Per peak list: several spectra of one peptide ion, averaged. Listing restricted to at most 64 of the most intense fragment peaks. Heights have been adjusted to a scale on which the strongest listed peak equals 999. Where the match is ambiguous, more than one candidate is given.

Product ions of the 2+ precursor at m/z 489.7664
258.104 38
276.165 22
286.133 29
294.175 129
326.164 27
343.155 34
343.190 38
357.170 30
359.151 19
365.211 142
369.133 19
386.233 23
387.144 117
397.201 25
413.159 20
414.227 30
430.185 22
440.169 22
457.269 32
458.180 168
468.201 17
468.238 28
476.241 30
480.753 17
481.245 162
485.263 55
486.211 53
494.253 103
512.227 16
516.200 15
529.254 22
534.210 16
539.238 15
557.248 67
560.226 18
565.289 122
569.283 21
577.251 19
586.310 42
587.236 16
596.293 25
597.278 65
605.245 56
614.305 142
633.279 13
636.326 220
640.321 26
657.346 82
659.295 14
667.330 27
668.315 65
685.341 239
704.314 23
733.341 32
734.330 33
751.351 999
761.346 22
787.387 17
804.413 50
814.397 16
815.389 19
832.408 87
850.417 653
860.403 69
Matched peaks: y2 +FK 294.175, y3 +A 365.211, y4 +E 494.253, y5 +A 565.289, y6 +A 636.326, y7 +D 751.351, y8 +V 850.417, b3 +KVD 343.190, b4 +A 414.227, b5 +A 485.263, b6 +E 614.305, b7 +A 685.341, b8 +F 832.408, y2-18 276.165, y4-18 476.241, y7-18 733.341, y7-17 734.330, b3-17 326.164, b4-17 397.201, b5-17 468.238, b6-18 596.293, b6-17 597.278, b7-18 667.330, b7-17 668.315, b8-18 814.397, a4 386.233, a5 457.269, a6 586.310, a7 657.346, a8 804.413, precursor-18^2 480.753, precursor-17^2 481.245, DAA internal 258.104, VDA internal 286.133, AAEA internal 343.155, VDAA internal 357.170, DAAE internal 387.144
Top candidate: KVDAAEAFK
Estimated confidence: 99%
PTMs: none; Chemical formula: C44H71N11O14; Monoisotopic mass: 977.5182 Da; Matched intensity: 83%; Taxon: Zea mays; Stretches of unproven order: none

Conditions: Taxon: Zea mays. The data were collected using CID fragmentation.